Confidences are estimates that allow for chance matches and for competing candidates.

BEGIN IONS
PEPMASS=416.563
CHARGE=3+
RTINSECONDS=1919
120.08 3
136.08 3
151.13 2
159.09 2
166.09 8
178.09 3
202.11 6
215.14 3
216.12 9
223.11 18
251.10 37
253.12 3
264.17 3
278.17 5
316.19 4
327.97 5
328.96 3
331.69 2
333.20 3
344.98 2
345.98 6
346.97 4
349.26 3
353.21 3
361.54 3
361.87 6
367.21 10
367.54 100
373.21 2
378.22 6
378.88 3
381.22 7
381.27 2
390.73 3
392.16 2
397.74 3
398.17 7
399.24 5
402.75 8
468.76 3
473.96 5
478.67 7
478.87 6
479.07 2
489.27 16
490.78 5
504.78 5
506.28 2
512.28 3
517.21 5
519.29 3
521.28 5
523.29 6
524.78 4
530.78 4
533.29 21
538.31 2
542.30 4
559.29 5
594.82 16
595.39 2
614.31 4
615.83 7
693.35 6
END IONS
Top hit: RRLEQRWGF
Assignment confidence: probable, 90%
Mods: none; Monoisotopic mass: 1246.6683 Da; Backbone bonds with an ion: 3 of 8; Protein: Golgi resident protein GCP60 (ACBD3, Q9H3P7); Position in protein: 73-81
Assignments: 120.08 [immonium F] | 159.09 [immonium W] | 166.09 [y1] | 223.11 [y2] | 278.17 [b4 2+] | 333.20 [b5-H2O 2+] | 504.78 [b7-NH3 2+] | 533.29 [b8-NH3 2+] | 538.31 [b4-NH3] | 693.35 [y5]

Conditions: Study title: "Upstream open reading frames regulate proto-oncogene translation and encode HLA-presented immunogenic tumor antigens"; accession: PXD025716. This one is from Homo sapiens. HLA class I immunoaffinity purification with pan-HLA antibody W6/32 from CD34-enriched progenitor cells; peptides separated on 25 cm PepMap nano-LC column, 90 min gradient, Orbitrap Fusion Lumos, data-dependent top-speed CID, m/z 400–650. Sample conditions: material: CD34-enriched hematopoietic progenitor cells from mobilized blood; clinical group: benign (no hematological malignancy); extract: HLA class I peptides (W6/32 immunoaffinity); method: nano-LC-MS/MS, Orbitrap Fusion Lumos, CID, positive. Protease: none. For these spectra the fragmentation method was CID.